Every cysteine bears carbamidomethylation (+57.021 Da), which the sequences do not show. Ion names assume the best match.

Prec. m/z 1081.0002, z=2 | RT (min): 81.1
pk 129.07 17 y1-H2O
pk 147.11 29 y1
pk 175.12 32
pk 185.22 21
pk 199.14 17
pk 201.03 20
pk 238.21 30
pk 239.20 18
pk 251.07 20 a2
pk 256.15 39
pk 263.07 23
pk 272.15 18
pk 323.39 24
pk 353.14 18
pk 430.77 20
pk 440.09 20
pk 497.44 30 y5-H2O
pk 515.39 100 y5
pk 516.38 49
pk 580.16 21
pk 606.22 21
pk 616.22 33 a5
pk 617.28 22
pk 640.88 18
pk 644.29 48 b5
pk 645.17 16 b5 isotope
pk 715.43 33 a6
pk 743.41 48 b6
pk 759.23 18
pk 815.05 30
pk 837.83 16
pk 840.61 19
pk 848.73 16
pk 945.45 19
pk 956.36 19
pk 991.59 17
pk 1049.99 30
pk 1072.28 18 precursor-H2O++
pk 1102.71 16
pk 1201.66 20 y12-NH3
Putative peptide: YDLDHVAEALDSDSDPASLK, probability 60%
Measured neutral mass: 2159.986 Da

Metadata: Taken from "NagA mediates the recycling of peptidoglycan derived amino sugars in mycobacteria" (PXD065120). The sample comes from Mycolicibacterium smegmatis. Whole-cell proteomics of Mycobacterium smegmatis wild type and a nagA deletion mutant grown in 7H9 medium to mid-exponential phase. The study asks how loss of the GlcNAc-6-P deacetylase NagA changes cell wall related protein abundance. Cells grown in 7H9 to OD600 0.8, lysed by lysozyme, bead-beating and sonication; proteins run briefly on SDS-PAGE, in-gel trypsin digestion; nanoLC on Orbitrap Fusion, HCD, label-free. Recorded for this sample: material: whole cells; medium: Middlebrook 7H9; time: mid-exponential phase (OD600 0.8); genotype: wild type. Protein cleavage by trypsin. The instrument was Orbitrap Fusion. Fragment masses are of low resolution, good to about 0.5 m/z.